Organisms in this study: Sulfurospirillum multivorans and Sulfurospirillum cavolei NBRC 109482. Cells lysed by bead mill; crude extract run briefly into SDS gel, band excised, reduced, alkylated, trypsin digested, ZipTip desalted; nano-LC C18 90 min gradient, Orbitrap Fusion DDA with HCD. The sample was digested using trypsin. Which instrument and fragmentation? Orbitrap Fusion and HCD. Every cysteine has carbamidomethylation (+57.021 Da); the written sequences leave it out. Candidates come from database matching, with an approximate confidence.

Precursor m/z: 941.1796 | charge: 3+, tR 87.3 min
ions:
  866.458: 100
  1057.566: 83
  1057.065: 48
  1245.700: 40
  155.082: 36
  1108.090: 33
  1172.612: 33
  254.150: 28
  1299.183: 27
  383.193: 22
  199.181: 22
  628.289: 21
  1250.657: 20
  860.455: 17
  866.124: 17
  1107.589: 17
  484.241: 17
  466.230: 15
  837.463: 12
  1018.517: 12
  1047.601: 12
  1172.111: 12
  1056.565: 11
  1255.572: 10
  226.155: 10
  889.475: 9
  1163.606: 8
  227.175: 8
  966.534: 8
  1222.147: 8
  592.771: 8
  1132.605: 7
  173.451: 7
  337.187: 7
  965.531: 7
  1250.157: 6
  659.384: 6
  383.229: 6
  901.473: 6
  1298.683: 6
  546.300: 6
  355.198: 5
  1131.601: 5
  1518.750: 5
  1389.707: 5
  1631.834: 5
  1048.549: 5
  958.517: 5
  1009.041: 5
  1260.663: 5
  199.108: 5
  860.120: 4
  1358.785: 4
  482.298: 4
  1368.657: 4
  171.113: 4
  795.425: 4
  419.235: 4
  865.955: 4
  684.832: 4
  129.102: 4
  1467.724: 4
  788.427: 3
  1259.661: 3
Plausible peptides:
* LLPGVETPTLAVLEEQIETEIRNEK, probability 0.90
PTMs: none | Calculated mass: 2820.5121 Da | Error: +1.7 ppm | Explained intensity: 11% | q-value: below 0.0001 | From protein: Trigger factor (tig, A0AA86APX4) | Position in protein: 262-286 | Species: Sulfurospirillum multivorans | Observed mass: 2820.517 Da
Peak identities: {"199.181": "a2", "1018.517": "y8", "1056.565": "y18^2", "889.475": "y7", "227.175": "b2", "1132.605": "y9 M+1", "659.384": "y5", "546.300": "y4", "1131.601": "y9", "1260.663": "y10 M+1", "129.102": "y1-H2O", "788.427": "y6", "1259.661": "y10"}